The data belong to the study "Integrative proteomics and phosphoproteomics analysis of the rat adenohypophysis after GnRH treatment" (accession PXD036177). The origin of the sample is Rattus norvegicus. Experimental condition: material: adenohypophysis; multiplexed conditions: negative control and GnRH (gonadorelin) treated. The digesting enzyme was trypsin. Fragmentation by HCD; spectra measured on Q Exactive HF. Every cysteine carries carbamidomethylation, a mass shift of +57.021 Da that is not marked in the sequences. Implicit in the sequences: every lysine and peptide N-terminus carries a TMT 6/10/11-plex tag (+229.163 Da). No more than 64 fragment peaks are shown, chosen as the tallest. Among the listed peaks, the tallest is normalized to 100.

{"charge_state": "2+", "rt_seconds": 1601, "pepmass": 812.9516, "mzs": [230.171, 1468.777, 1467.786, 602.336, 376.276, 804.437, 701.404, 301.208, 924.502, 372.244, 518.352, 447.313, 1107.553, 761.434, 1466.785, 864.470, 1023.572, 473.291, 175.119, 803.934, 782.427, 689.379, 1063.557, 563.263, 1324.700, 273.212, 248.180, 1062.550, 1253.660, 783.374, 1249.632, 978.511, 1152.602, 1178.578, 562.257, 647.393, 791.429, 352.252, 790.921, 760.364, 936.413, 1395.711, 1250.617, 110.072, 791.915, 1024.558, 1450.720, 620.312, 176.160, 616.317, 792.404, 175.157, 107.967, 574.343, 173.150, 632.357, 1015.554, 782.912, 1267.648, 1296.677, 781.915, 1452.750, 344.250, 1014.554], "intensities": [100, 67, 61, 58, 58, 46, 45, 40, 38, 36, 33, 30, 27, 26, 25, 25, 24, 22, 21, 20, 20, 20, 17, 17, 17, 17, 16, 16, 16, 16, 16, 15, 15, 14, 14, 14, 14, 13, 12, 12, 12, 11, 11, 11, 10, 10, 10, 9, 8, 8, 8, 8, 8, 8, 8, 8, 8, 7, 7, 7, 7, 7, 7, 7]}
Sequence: AATEVYNEAAK
Est. probability: 99%
PTMs: only the fixed ones; Formula: C66[13C]8H119N15[15N]2O23; Calculated mass: 1623.8874 Da; Explained intensity: 57%; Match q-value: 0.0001; Taxon: Rattus norvegicus; Order taken from the database: none
Fragment assignments: 230.17 -> whole tag, 602.34 -> b4+, 376.28 -> y1+, 804.44 -> precursor-NH3++, 701.40 -> b5+, 301.21 -> b1+, 924.50 -> y6+, 372.24 -> b2+, 518.35 -> y3+, 447.31 -> y2+, 1107.55 -> b8+, 761.43 -> y5+, 864.47 -> b6+, 1023.57 -> y7+, 473.29 -> b3+, 1324.70 -> y10+, 273.21 -> a1+, 1253.66 -> y9+, 1249.63 -> b10+, 978.51 -> b7+, 1152.60 -> y8+, 1178.58 -> b9+, 647.39 -> y4+, 574.34 -> a4+, 344.25 -> a2+